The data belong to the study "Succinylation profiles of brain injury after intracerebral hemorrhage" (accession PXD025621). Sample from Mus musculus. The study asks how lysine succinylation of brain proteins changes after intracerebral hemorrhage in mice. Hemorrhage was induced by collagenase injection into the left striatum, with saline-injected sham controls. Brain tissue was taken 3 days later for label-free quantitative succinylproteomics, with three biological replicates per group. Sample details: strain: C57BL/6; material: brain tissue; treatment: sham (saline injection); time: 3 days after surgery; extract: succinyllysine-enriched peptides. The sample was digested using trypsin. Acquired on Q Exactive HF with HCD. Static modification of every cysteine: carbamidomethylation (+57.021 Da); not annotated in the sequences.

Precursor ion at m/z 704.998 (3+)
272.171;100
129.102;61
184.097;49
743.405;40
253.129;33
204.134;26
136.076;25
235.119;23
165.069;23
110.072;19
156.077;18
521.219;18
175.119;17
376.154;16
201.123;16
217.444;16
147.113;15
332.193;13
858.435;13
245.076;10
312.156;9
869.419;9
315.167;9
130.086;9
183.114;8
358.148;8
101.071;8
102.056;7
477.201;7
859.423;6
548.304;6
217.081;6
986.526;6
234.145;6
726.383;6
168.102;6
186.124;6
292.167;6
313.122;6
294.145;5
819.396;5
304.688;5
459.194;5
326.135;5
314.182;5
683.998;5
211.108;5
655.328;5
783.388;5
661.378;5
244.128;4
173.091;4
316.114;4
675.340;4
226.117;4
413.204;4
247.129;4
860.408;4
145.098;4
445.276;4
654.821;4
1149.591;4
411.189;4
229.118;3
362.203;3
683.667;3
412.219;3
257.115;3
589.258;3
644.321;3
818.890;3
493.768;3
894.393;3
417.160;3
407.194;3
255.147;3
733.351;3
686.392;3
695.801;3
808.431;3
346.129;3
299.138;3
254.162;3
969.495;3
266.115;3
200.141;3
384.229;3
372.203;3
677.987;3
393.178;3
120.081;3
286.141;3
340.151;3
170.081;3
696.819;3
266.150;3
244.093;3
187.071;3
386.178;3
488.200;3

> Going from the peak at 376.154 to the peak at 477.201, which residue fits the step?
The residue mass of threonine (T) is 101.048, which matches the gap of 101.047.

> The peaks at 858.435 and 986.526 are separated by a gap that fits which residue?
The distance between the peaks is 128.091, which fits the residue mass of lysine (K), 128.095.

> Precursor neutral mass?
With 1.00728 as the proton mass, (m/z − 1.00728) × 3 = 2111.972 Da.

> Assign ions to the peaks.
147.113 [y_1 +K], 204.134 [y_2 +G], 332.193 [y_3 +Q], 445.276 [y_4 +L], 743.405 [y_7 +PSN], 372.203 [y_7^2], 858.435 [y_8 +D], 986.526 [y_9 +K], 493.768 [y_9^2], 1149.591 [y_10 +Y], 675.340 [y_12^2 +EA], 818.890 [y_15^2 +ATD], 869.419 [y_16^2 +T], 376.154 [b_2 +M[+15.9949]K[+100.0160]], 477.201 [b_3 +T], 129.102 [y_1-18], 130.086 [y_1-17], 186.124 [y_2-18], 314.182 [y_3-18], 315.167 [y_3-17], 726.383 [y_7-17], 969.495 [y_9-17], 860.408 [y_16-18^2], 312.156 [b_2-64], 358.148 [b_2-18], 413.204 [b_3-64], 459.194 [b_3-18], 683.667 [precursor-64^3], 299.138 [PSN internal], 316.114 [DEA internal], 407.194 [YKD internal], 412.219 [PSNL internal], 417.160 [ATDE internal], 101.071 [immonium Q], 102.056 [immonium E], 136.076 [immonium Y], 683.998 [precursor-64^3 isotope], 819.396 [y_15^2 isotope]

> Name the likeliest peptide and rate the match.
* M[+15.9949]K[+100.0160]TATDEAYKDPSNLQGK - 0.99

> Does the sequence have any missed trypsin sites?
1, after K10.

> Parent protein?
Spectrin alpha chain, non-erythrocytic 1 (Sptan1, P16546), residues 593 to 610.